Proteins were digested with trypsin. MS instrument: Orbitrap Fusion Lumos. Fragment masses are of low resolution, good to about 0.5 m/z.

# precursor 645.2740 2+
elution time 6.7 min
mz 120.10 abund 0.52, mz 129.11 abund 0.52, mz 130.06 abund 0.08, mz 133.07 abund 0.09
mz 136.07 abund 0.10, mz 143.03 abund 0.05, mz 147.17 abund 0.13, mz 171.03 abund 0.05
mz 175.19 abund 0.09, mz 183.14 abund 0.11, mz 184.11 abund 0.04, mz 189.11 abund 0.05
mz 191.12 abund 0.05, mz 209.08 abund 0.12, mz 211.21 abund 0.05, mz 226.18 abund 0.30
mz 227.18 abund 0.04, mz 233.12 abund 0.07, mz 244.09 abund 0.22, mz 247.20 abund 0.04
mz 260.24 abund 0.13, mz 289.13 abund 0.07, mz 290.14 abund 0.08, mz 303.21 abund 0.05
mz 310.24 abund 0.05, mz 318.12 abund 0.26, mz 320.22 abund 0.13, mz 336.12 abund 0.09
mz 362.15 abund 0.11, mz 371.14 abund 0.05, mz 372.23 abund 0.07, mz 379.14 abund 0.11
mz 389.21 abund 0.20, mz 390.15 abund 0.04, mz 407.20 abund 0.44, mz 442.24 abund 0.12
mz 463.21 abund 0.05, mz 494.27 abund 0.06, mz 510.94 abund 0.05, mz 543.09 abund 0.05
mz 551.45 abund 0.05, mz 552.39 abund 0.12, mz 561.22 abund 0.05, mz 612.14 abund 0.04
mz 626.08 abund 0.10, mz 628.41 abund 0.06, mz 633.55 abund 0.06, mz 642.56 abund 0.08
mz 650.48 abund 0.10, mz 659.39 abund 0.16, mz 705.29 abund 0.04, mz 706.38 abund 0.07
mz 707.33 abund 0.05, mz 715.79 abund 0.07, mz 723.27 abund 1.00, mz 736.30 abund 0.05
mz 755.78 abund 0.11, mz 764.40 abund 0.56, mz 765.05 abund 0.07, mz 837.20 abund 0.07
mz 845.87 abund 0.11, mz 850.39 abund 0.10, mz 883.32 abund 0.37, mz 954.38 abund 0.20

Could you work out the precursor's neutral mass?
1288.533 Da, calculated as (m/z − 1.00728) × 2.

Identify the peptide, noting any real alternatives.
STFAC(cam)PYC(cam)GAR, probability 99%

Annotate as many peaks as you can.
175.19  y1
303.21  y3
463.21  y4
723.27  y6
362.15  y6(2+)
883.32  y7
442.24  y7(2+)
954.38  y8
189.11  b2
336.12  b3
407.20  b4
705.29  y6-18
171.03  b2-18
318.12  b3-18
389.21  b4-18
379.14  a4
120.10  immonium F
136.07  immonium Y

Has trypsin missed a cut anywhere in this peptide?
It has none.